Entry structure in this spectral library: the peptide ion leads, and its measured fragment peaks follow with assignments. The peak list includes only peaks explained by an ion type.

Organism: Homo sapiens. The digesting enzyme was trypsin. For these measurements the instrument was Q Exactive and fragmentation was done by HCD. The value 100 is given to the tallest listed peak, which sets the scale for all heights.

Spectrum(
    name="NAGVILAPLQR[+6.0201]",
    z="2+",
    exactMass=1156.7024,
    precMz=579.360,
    msms={
    158.093: (28, "a2"),
    186.087: (100, "b2"),
    243.109: (82, "b3"),
    342.178: (25, "b4"),
    519.332: (32, "y4"),
    590.370: (45, "y5"),
    703.448: (69, "y6"),
    816.540: (95, "y7"),
    972.624: (69, "y9")
}
)
How sure: 99%

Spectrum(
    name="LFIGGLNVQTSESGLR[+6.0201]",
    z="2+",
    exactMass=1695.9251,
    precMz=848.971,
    msms={
    120.081: (46, "imm F"),
    143.118: (4, "int IG-CO"),
    171.113: (4, "int IG"),
    181.139: (13, "y1"),
    200.140: (6, "int LN-CO"),
    228.134: (23, "int LN"),
    233.165: (78, "a2"),
    261.160: (100, "b2"),
    318.181: (4, "int FIG"),
    341.220: (9, "int IGGL"),
    342.177: (8, "int NVQ"),
    351.245: (6, "y3"),
    374.244: (4, "b3"),
    375.203: (15, "int FIGG"),
    431.267: (3, "b4"),
    455.262: (6, "int LNVQ"),
    460.293: (11, "a5"),
    488.287: (15, "b5"),
    567.322: (8, "y5"),
    573.377: (7, "a6"),
    601.366: (4, "b6"),
    653.342: (3, "y13-H2O^2"),
    654.352: (26, "y6"),
    718.893: (11, "y14^2"),
    755.399: (46, "y7"),
    814.485: (5, "b8"),
    865.447: (10, "y8-H2O"),
    866.440: (13, "y8-NH3"),
    883.460: (85, "y8"),
    982.527: (42, "y9"),
    1096.570: (71, "y10"),
    1209.654: (17, "y11"),
    1266.675: (33, "y12"),
    1306.671: (7, "y13-NH3"),
    1323.697: (98, "y13"),
    1436.784: (30, "y14")
}
)
How sure: 99%

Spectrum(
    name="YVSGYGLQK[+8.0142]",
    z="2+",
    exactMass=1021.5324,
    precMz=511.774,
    msms={
    101.072: (2, "imm Q"),
    136.076: (100, "imm Y"),
    137.117: (5, "y1-H2O"),
    143.118: (2, "int GL-CO"),
    155.127: (3, "y1"),
    171.113: (2, "int GL"),
    187.109: (2, "int VS"),
    235.145: (74, "a2"),
    242.150: (2, "int LQ"),
    263.140: (8, "b2"),
    265.176: (5, "y2-H2O"),
    266.159: (7, "y2-NH3"),
    278.113: (1, "int GYG"),
    283.186: (8, "y2"),
    365.146: (5, "int SGYG"),
    396.270: (2, "y3"),
    453.292: (5, "y4"),
    616.353: (3, "y5"),
    673.373: (5, "y6"),
    743.378: (3, "y7-NH3"),
    760.410: (51, "y7"),
    859.479: (5, "y8")
}
)
How sure: 99%

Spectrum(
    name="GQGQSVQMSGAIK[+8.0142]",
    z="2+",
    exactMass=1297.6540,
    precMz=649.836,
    msms={
    101.071: (15, "imm Q"),
    129.066: (32, "int GA"),
    137.117: (11, "y1-H2O"),
    155.127: (40, "y1"),
    159.113: (9, "int SV-CO"),
    169.062: (59, "b2-NH3"),
    186.088: (100, "b2"),
    187.108: (40, "int SV"),
    243.110: (21, "b3"),
    268.212: (14, "y2"),
    315.166: (10, "int QSV"),
    396.273: (30, "y4"),
    483.303: (35, "y5"),
    614.344: (35, "y6"),
    725.376: (35, "y7-NH3"),
    742.407: (58, "y7"),
    841.473: (25, "y8"),
    928.504: (58, "y9"),
    1113.585: (60, "y11")
}
)
How sure: 99%